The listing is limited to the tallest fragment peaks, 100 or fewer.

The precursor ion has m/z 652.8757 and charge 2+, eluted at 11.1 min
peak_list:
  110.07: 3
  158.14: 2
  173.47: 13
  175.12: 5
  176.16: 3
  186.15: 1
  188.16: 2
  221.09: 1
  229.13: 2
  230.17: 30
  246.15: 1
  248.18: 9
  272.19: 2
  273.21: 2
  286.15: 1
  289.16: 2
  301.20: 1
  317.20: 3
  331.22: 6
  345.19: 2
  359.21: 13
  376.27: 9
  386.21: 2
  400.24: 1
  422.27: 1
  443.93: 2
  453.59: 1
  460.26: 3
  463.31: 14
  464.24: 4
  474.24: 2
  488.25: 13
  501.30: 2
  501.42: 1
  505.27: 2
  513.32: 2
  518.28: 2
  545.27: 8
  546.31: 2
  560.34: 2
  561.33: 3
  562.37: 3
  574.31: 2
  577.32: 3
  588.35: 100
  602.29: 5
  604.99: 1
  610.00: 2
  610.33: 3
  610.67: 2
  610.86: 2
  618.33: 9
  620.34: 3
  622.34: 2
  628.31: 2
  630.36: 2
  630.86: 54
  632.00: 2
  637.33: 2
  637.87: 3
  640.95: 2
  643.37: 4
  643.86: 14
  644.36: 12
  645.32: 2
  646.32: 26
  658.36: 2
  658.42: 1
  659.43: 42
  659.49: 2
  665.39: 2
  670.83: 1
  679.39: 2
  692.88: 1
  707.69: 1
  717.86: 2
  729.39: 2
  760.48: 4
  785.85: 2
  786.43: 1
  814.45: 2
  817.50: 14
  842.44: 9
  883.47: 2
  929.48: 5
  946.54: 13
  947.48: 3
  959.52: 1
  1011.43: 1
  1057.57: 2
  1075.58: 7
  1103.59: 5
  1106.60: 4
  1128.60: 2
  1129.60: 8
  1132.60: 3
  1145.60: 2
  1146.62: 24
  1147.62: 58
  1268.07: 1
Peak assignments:
- y1, 376.27
- y2, 463.31
- y3, 562.37
- y4, 659.43
- y5, 760.48
- y6, 817.50
- y7, 946.54
- b1, 359.21
- b2, 488.25
- b3, 545.27
- b4, 646.32
- b6, 842.44
- b7, 929.48
- b4-H2O, 628.31
- a1, 331.22
- a2, 460.26
- a4, 618.33
- a6, 814.45
- precursor-H2O++, 643.86
- precursor-NH3++, 644.36
- tag ion, 230.17
Best match: [+229.1629]-EEGTPVSK[+229.1629], almost certain
Mods: a TMT 6/10/11-plex tag on the N-terminus and a TMT 6/10/11-plex tag on K8
Molecular formula: C51[13C]8H99N11[15N]2O19
Precursor error: -1.6 ppm
Matched intensity: 37%
Backbone bonds with an ion: 7 of 7
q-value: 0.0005
Organism: Chaetomium thermophilum
Precursor neutral mass: 1303.737 Da

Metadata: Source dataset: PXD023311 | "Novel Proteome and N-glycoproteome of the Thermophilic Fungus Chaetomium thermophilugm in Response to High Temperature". Sampled organism(s): Thermochaetoides thermophila. Sample conditions: strain: CGMCC 3.17990; material: mycelium; medium: CCM medium; time: 3 days growth; temperature: 30, 50 and 55 °C mixed in one TMT set; fraction: 5. Enzymatic digestion was performed using trypsin. Instrument = Q Exactive Plus; fragmentation = HCD.